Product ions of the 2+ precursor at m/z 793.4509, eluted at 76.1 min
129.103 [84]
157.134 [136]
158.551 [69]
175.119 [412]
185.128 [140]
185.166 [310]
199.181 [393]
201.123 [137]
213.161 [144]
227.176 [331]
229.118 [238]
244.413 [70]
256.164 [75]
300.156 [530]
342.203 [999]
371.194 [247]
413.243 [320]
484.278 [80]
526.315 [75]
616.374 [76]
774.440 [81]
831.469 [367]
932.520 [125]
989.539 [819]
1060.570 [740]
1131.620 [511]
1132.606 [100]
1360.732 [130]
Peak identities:
- internal-LA-CO, 157.134
- y1+, 175.119
- internal-LA, 185.128
- a2+, 199.181
- internal-LD-CO, 201.123
- b2+, 227.176
- internal-LD, 229.118
- internal-LAA, 256.164
- internal-DLA, 300.156
- b3+, 342.203
- internal-DLAA, 371.194
- y4-NH3+, 413.243
- b5+, 526.315
- y6+, 616.374
- y8+, 774.440
- y9+, 831.469
- y10+, 932.520
- y11+, 989.539
- y12+, 1060.570
- y13+, 1131.620
Candidate: ILDLAAGTGASSVALAR
Est. probability: 0.99
Modifications: none
Molecular formula: C68H120N20O23
Calculated mass: 1584.8835 Da
Precursor mass error: +2.3 ppm
Cleavages seen: 10 of 16
Order not shown by the fragments: A10-S11, S12-A16

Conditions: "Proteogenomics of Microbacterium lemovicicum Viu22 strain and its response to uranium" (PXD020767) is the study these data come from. Sample: Microbacterium sp. LEw-1055. Conditions of this sample: strain: Viu22. Digestion: trypsin. Instrument = Q Exactive HF.